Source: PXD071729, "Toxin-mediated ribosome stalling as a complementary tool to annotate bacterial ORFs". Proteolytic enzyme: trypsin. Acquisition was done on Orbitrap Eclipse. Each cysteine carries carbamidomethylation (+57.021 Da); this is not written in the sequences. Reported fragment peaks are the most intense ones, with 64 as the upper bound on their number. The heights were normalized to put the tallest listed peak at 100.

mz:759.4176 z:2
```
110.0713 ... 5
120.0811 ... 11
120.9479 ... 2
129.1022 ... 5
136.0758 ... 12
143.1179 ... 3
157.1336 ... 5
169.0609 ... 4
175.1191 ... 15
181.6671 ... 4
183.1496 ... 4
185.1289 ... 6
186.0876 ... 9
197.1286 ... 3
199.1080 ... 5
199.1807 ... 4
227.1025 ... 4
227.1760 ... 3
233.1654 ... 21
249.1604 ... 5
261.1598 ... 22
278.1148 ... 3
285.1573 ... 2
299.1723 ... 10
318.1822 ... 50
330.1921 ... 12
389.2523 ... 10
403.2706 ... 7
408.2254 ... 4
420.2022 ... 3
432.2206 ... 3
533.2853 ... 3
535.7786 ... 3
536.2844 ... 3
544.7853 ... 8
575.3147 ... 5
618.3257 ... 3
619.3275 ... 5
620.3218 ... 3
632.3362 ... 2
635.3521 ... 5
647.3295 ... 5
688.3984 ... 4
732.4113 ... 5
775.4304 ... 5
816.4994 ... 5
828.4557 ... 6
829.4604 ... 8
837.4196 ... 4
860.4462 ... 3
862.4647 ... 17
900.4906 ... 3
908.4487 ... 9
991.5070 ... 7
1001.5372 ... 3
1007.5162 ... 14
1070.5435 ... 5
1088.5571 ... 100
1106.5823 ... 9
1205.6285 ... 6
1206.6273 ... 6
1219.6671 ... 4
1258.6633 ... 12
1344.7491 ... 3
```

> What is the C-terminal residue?
Arginine, R.

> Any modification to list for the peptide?
None to report.

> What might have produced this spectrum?
GQLLVVASDVFVDR, confident

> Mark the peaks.
imm. F = 120.0811; b2-NH3 = 169.0609; y1 = 175.1191; b2 = 186.0876; b3 = 299.1723; y4 = 536.2844; y10-H2O(2+) = 544.7853; y5-NH3 = 618.3257; y5 = 635.3521; y8 = 908.4487; y9 = 1007.5162; y10 = 1106.5823; y11 = 1219.6671
Further peaks fit a co-eluting peptide: IFGLPESSLADTLR/2 at m/z 759.91, with b2 = 261.1598; b3 = 318.1822; y3 = 389.2523; y5 = 575.3147; y6 = 688.3984; y7 = 775.4304; y8 = 862.4647; y9 = 991.5070; y10 = 1088.5571; y12 = 1258.6633